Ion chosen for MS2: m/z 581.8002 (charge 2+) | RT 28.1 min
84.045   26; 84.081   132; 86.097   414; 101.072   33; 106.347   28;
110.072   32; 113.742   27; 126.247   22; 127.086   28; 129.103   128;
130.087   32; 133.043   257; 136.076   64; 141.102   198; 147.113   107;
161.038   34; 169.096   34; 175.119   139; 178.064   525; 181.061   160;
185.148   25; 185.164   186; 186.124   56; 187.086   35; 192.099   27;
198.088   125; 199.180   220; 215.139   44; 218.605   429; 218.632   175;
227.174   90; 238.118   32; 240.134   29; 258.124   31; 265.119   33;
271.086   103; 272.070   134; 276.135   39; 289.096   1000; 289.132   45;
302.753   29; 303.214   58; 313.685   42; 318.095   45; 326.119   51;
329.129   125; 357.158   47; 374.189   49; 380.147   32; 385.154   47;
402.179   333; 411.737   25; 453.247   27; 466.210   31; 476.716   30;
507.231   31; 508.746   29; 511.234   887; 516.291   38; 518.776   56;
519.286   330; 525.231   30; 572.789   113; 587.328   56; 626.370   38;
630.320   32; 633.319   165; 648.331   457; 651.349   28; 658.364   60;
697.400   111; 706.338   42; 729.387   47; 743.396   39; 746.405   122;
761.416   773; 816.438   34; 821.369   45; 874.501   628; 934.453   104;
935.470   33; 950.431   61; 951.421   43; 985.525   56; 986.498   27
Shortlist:
- C[Carbamidomethyl]QILESERK - very strong, 99%
Elemental formula: C47H83N15O17S; Calculated mass: 1161.5812 Da; Mass error: +4.0 ppm; Bonds covered: 6 of 8; Measured neutral mass: 1161.586 Da
Marked peaks: imm(E-H2O) = 84.045, imm(K-NH3) = 84.081, imm(L/I) = 86.097, imm(Q) = 101.072, y1-H2O = 129.103, y1-NH3 = 130.087, a1 = 133.043, y1 = 147.113, int. IL-CO = 199.180, int. IL = 227.174, b2-H2O = 271.086, b2-NH3 = 272.070, b2 = 289.096, y2 = 303.214, a3 = 374.189, b3-NH3 = 385.154, b3 = 402.179, b8²⁺ = 508.746, y4 = 519.286, precursor-H2O²⁺ = 572.789, y5-H2O = 630.320, y5 = 648.331, y6-H2O = 743.396, y6 = 761.416, y7 = 874.501, y8-NH3 = 985.525

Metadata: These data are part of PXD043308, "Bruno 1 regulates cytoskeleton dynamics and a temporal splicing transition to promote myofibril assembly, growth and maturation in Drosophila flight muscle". Sampled organism(s): Drosophila melanogaster. Protease: trypsin. For these measurements the instrument was Q Exactive HF and fragmentation was done by HCD.